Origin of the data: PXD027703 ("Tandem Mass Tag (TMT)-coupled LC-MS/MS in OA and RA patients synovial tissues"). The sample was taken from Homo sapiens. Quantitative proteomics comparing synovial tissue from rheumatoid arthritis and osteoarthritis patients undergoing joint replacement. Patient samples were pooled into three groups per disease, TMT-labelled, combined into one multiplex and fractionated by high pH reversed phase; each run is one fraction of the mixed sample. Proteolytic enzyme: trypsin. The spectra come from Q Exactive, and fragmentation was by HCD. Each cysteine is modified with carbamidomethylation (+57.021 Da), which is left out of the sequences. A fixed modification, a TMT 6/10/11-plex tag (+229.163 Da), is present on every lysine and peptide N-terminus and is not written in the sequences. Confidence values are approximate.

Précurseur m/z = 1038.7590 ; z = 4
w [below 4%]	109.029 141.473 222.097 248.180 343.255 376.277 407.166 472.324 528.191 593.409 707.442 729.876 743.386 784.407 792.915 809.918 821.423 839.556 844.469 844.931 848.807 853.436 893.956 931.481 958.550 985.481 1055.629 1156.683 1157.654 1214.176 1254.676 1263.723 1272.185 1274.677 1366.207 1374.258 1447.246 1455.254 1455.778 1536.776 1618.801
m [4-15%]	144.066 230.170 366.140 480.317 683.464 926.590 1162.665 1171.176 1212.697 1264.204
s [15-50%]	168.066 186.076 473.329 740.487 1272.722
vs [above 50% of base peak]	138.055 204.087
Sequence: LHINHNNLTESVGPLPK, glycosylated (about 1810 Da of glycan, composition uncertain), taking the precursor as the M+1 isotope peak 90%
Measured neutral mass: 4151.007 Da
Ions assigned: 376.277: y1, 473.329: y2, 683.464: y4, 740.487: y5, 839.556: y6, 926.590: y7, 1055.629: y8, 1156.683: y9, 343.255: b1, 480.317: b2, 707.442: b4, 958.550: b6, 743.386: b11-NH3++, 792.915: b12-NH3++, 821.423: b13-NH3++, 138.055: HexNAc fragment oxonium, 144.066: HexNAc fragment oxonium, 168.066: HexNAc-2H2O oxonium, 186.076: HexNAc-H2O oxonium, 204.087: HexNAc oxonium, 366.140: HexHexNAc oxonium, 528.191: Hex2HexNAc oxonium, 848.807: Y1+++, 1171.176: Y0++, 1272.722: Y1++, 1374.258: Y2++, 230.170: cleaved tag